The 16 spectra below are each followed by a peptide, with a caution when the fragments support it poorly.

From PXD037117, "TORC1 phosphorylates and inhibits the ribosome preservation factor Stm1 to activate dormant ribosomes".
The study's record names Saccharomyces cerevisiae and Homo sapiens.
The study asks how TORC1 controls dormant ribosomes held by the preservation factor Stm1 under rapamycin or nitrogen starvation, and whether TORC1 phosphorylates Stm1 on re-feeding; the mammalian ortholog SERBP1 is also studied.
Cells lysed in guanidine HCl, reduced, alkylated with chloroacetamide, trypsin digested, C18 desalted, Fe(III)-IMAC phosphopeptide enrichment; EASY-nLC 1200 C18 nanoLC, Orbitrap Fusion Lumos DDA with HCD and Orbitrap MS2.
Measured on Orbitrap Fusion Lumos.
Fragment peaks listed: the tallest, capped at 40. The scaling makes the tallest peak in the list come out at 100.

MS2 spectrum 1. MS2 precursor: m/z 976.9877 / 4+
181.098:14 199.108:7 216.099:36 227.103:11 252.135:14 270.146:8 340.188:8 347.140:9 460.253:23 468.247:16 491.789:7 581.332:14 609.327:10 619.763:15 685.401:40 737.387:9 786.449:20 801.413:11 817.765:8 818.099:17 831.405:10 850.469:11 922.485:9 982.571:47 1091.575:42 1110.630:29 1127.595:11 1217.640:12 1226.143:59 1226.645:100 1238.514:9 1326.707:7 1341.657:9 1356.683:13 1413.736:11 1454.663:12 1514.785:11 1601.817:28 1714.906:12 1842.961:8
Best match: unidentified
Precursor neutral mass: 3903.922 Da

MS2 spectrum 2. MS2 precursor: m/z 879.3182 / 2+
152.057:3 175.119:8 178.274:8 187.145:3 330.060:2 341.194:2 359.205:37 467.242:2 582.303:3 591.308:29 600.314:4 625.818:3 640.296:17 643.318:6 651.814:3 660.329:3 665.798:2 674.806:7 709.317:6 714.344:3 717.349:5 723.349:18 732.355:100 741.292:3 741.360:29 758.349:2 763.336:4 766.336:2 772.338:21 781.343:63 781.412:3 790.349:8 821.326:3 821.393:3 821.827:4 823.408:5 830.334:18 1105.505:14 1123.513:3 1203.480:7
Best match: no reliable match
Precursor neutral mass: 1756.622 Da

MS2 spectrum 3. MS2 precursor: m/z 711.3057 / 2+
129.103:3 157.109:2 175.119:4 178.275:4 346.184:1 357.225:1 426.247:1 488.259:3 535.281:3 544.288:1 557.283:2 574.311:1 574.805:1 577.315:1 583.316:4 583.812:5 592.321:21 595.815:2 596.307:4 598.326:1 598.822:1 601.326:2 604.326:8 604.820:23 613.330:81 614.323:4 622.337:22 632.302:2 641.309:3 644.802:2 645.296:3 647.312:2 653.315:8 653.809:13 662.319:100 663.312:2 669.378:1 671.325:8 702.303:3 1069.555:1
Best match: no confident match
Precursor neutral mass: 1420.597 Da

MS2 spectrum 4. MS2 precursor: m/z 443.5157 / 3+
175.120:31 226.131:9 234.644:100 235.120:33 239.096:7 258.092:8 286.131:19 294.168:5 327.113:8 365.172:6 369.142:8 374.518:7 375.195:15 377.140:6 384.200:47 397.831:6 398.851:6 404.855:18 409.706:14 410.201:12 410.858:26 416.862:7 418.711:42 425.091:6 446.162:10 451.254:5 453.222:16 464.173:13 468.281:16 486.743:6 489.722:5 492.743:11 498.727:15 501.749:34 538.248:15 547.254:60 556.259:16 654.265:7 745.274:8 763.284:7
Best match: HPC[Carbamidomethyl]S[Phospho]PSDHRR, probability 95%
Molecular formula: C49H78N21O19PS
Matched intensity: 66%
Precursor neutral mass: 1327.525 Da
Peak annotations:
- 234.644: y3(2+)
- 547.254: y9-H3PO4(2+)
- 384.200: y6(2+)
- 418.711: y7-H3PO4(2+)
- 235.120: b2
- 175.120: y1
- 410.858: p-H3PO4(3+)
- 468.281: y3
- 498.727: y8-H3PO4(2+)
- 375.195: y6-H2O(2+)
- 464.173: b4-H3PO4
- 226.131: y3-NH3(2+)
- 258.092: int(PC[Carbamidomethyl])
- 763.284: b7-H3PO4
- 425.091: int(PC[Carbamidomethyl]S[Phospho])
- 377.140: b3-H2O
- 397.831: y9(3+)
- 294.168: int(HR)
- 451.254: y3-NH3

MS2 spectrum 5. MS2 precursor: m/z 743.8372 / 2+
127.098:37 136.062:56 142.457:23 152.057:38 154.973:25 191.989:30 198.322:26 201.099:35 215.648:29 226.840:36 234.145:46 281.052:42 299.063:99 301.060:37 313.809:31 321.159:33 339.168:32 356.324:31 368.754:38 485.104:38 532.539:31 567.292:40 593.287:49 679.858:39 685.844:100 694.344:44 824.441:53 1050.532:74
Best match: not identified
Precursor neutral mass: 1485.660 Da

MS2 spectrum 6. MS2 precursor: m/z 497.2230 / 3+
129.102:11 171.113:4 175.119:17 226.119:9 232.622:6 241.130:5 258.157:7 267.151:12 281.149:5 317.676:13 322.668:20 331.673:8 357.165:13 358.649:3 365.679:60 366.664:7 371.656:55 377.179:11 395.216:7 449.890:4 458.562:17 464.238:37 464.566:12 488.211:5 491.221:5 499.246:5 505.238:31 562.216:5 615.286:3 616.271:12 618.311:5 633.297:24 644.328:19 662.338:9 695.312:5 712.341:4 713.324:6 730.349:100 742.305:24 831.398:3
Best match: no peptide assigned
Precursor neutral mass: 1488.647 Da

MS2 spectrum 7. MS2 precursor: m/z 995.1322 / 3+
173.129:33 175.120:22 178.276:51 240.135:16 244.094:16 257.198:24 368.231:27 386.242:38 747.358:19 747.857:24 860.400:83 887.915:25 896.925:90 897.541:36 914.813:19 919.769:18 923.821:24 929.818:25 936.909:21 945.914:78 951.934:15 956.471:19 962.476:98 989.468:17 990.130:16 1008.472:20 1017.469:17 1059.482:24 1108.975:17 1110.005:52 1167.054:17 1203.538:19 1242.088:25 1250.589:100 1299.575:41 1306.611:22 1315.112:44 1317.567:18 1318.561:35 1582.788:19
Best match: none found
Precursor neutral mass: 2982.375 Da

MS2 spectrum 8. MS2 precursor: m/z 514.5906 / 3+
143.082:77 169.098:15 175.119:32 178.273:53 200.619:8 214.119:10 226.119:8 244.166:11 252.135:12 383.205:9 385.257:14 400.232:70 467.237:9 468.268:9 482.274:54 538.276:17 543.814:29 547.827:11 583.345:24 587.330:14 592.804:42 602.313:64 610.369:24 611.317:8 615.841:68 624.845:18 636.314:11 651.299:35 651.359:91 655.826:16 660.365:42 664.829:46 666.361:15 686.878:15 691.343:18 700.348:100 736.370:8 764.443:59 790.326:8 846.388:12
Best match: AAAGSPRS[Phospho]PGPLPGAR, probability 99%
Molecular formula: C62H105N22O22P
Matched intensity: 65%
Precursor neutral mass: 1540.750 Da
Peak annotations:
- 700.348: y14(2+)
- 651.359: y14-H3PO4(2+)
- 143.082: b2
- 400.232: y4
- 615.841: y13-H3PO4(2+)
- 764.443: y8
- 664.829: y13(2+)
- 592.804: y11(2+)
- 175.119: y1
- 543.814: y11-H3PO4(2+)
- 610.369: y6
- 691.343: y14-H2O(2+)
- 655.826: y13-H2O(2+)
- 686.878: y15-H3PO4(2+)
- 587.330: y12-H3PO4(2+)
- 252.135: int(PGP)
- 636.314: y12(2+)
- 214.119: b3
- 383.205: y4-NH3
- 467.237: y14(3+)
- 226.119: int(PGA)
- 200.619: y4(2+)

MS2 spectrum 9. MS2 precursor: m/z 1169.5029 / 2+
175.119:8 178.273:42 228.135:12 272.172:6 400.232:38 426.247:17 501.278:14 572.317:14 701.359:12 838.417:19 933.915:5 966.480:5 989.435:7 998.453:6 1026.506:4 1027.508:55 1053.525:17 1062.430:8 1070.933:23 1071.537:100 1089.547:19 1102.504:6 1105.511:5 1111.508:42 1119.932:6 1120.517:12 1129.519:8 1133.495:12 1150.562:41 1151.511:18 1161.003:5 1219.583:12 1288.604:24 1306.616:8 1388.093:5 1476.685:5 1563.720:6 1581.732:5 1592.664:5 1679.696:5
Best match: VQQSSESSTSS[Phospho]PSQHEATPGAR, probability 90%; else VQQSSESSTS[Phospho]SPSQHEATPGAR, probability 5%
Localization is not certain.
Molecular formula: C89H145N30O42P
Matched intensity: 32%
Precursor neutral mass: 2336.991 Da
Peak annotations, assuming the first:
- 1150.562: y11
- 400.232: y4
- 838.417: y8
- 572.317: y6
- 501.278: y5
- 701.359: y7
- 228.135: b2
- 1219.583: y12-H3PO4
- 1120.517: p-H3PO4(2+)
- 1306.616: y13-H3PO4
- 175.119: y1
- 1679.696: y16
- 1592.664: y15
- 1581.732: y16-H3PO4
- 966.480: y9

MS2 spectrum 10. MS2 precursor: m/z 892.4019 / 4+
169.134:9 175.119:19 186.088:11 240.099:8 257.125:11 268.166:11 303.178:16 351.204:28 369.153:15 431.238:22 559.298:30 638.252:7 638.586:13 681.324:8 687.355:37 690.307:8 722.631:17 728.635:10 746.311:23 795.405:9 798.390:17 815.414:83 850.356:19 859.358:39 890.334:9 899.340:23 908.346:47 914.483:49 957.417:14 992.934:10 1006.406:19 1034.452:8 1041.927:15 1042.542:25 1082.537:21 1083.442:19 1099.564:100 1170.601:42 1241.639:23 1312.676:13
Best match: no confident match
Precursor neutral mass: 3565.578 Da

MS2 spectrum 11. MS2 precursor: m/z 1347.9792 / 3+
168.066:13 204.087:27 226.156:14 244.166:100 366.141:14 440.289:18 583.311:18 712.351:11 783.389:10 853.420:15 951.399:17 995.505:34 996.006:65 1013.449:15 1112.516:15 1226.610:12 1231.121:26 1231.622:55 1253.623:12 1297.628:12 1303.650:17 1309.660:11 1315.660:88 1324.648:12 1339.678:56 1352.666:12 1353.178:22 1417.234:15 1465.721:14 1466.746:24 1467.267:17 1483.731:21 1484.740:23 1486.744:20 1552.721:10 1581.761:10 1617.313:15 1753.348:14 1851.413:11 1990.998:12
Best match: no peptide assigned
Precursor neutral mass: 4040.916 Da

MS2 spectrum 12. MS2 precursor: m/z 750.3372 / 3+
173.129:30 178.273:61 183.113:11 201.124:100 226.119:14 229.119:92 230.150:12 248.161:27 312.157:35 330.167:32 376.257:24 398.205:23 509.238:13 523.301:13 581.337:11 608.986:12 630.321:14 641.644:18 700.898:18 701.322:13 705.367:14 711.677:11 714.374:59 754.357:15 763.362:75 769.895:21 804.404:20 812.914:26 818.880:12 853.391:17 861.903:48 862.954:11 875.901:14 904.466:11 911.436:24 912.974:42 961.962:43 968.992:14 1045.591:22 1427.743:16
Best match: no peptide assigned
Precursor neutral mass: 2247.990 Da

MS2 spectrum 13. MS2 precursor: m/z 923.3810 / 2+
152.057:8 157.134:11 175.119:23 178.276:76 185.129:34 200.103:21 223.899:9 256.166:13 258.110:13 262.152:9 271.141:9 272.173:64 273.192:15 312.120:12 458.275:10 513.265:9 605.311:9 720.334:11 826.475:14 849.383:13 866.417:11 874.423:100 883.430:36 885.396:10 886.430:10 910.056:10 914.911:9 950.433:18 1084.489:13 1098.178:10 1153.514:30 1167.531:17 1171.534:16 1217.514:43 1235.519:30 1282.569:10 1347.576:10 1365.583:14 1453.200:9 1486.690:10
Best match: LAAQES[Phospho]SETEDM[Oxidation]SVPR, probability 70%; else LAAQESS[Phospho]ETEDM[Oxidation]SVPR, probability 30%
Localization is not certain.
Precursor neutral mass: 1844.747 Da
Peak annotations, assuming the first:
- 272.173: y2
- 185.129: b2
- 1235.519: y11-H3PO4
- 175.119: y1
- 200.103: int(AQ)
- 950.433: y8
- 258.110: int(QE)
- 256.166: b3
- 849.383: y7
- 720.334: y6
- 157.134: a2
- 458.275: y4
- 886.430: y8-CH4SO
- 513.265: b5
- 271.141: int(AAQ)
- 605.311: y5

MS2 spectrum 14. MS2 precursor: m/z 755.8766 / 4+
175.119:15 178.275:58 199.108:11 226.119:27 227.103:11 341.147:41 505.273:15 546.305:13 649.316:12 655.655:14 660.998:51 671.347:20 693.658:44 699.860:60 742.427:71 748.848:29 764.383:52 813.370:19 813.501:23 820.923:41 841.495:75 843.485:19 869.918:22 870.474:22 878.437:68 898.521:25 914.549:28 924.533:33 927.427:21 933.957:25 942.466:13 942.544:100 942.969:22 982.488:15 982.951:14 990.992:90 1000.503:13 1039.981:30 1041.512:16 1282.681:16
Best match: not identified
Precursor neutral mass: 3019.477 Da

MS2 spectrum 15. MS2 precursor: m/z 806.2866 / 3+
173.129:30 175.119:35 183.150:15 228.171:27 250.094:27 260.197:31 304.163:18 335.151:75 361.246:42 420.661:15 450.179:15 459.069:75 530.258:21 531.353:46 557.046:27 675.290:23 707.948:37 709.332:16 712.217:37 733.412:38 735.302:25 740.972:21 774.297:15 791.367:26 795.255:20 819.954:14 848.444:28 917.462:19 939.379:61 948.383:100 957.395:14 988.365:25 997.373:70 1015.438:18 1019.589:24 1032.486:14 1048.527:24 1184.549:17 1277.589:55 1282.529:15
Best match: VKGGDDHDDT[Phospho]S[Phospho]DS[Phospho]DSDGLTLK, probability 98%
Molecular formula: C86H140N25O50P3
Matched intensity: 27%
Precursor neutral mass: 2415.838 Da
Peak annotations:
- 939.379: b9
- 531.353: y5
- 361.246: y3
- 733.412: y7
- 260.197: y2
- 848.444: y8
- 228.171: b2
- 917.462: y9-H3PO4
- 1015.438: y9
- 709.332: b7
- 1032.486: y10-H3PO4

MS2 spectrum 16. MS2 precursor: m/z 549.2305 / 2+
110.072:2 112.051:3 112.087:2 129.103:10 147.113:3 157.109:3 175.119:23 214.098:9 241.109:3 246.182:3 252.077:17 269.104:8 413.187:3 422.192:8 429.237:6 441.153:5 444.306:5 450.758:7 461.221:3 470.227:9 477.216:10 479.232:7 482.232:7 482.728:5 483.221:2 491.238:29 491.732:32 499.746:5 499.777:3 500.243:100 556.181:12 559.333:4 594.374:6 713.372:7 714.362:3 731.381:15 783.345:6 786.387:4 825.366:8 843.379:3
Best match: no confident match
Precursor neutral mass: 1096.446 Da